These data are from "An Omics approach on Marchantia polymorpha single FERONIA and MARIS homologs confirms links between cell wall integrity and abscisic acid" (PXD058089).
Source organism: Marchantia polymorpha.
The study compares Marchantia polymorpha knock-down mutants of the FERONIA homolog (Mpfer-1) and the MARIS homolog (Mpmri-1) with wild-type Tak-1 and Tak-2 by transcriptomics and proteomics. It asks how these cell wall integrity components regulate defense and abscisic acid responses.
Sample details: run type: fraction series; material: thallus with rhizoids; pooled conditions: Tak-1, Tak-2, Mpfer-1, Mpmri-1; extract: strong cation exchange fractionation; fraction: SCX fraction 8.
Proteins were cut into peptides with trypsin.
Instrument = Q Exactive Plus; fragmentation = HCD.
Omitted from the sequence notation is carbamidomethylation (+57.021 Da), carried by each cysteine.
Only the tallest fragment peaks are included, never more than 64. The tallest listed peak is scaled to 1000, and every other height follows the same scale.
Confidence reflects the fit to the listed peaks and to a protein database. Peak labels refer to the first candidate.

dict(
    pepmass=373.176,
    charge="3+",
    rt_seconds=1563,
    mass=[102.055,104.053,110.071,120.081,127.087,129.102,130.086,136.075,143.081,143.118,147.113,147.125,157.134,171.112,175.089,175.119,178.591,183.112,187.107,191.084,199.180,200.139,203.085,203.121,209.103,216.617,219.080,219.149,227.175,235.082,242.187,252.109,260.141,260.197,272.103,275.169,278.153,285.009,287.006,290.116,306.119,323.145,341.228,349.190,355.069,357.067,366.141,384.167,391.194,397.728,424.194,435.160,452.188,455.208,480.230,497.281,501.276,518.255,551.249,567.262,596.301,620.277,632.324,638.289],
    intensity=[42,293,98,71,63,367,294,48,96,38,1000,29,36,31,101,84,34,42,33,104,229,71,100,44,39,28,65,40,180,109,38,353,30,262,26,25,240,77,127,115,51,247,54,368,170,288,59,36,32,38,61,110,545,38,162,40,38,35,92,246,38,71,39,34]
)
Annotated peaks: 147.11 = y1 +K, 278.15 = y2 +M, 349.19 = y3 +A, 480.23 = y4 +M, 567.26 = y5 +S, 252.11 = b2 +NH, 323.15 = b3 +A, 452.19 = b4 +E, 638.29 = b6 +VS, 129.10 = y1-H2O, 130.09 = y1-NH3, 260.14 = y2-H2O, 235.08 = b2-NH3, 306.12 = b3-NH3, 435.16 = b4-NH3, 620.28 = b6-H2O, 424.19 = a4, 175.09 = int(MA-CO), 187.11 = int(VS), 191.08 = int(SM-CO), 203.09 = int(MA), 209.10 = int(HA), 219.08 = int(SM), 272.10 = int(SMA-H2O), 290.12 = int(SMA), 102.06 = imm E, 104.05 = imm M, 110.07 = imm H
Potential peptides: {"NHAEVSMAMK": "99%"}
Modifications: none | Monoisotopic mass: 1116.5056 Da | Intensity explained: 66% | Cleavages seen: 8 of 9 | Protein: oligopeptidase A (AXG93_4079s1310, A0A176VT97) | Position in protein: 403-412 | Measured neutral mass: 1116.506 Da | Order not shown by the fragments: N1-H2